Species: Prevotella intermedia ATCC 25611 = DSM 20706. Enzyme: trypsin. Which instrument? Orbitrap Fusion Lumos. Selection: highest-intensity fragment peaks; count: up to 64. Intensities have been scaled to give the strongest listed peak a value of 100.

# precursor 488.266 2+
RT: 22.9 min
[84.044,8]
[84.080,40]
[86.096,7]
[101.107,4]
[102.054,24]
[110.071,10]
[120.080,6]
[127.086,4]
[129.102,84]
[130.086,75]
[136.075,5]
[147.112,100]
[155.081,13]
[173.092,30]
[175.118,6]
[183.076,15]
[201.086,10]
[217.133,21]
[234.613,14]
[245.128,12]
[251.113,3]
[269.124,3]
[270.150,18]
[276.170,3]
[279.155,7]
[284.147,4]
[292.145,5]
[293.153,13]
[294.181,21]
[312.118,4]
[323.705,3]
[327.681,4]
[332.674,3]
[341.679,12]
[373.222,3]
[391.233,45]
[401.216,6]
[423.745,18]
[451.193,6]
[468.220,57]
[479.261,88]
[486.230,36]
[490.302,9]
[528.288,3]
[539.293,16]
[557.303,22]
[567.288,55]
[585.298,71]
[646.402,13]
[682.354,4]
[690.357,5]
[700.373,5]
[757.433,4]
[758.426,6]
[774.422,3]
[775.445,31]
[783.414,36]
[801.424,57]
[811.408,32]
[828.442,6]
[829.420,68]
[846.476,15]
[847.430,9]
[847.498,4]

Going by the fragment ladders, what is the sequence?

The uncharged mass of the precursor at m/z 488.266 (2+) is 974.517 Da.

Series: y; read from: C-terminus; start: water plus a proton (19.018):
y1 147.112: +128.094 = K
y2 294.181: +147.069 = F
y3 391.233: +97.052 = P
y4 490.302: +99.069 = V
y5 646.402: +156.100 = R
y6 775.445: +129.043 = E
y7 846.476: +71.031 = A
Final y -> MH+: 129.05 = E

b ladder from the N-terminus, baseline proton = 1.007:
b2 201.086: +200.079 = a mass that would fit A + E
b4 486.230: +285.144 = a mass that would fit E + R, or V + W
b5 585.298: +99.068 = V
b6 682.354: +97.056 = P
b7 829.420: +147.066 = F
Subtracting water and the last b ion from MH+: 128.09 = K

The matching sequence is EAERVPFK, which has a calculated mass of 974.519 Da.

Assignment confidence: 0.99
Identified fragments: 147.112 y(1), 479.261 parent-H2O²⁺, 129.102 y(1)-H2O, 130.086 y(1)-NH3, 585.298 b(5), 829.420 b(7), 468.220 b(4)-H2O, 801.424 a(7), 567.288 b(5)-H2O, 391.233 y(3), 84.080 immonium K-NH3, 486.230 b(4), 811.408 b(7)-H2O, 775.445 y(6), 173.092 a(2), 102.054 a(1), 557.303 a(5), 294.181 y(2), 217.133 PF-CO internal, 423.745 y(7)²⁺, 846.476 y(7), 183.076 b(2)-H2O, 234.613 b(4)-H2O²⁺, 646.402 y(5), 293.153 b(5)²⁺, 341.679 b(6)²⁺, 245.128 PF internal, 201.086 b(2), 490.302 y(4), 84.044 immonium E-H2O, 758.426 y(6)-NH3, 120.080 immonium F, 284.147 b(5)-H2O²⁺, 682.354 b(6), 101.107 immonium K, 757.433 y(6)-H2O, 312.118 b(3)-H2O, 332.674 b(6)-H2O²⁺, 323.705 y(5)²⁺, 373.222 y(3)-H2O, 276.170 y(2)-H2O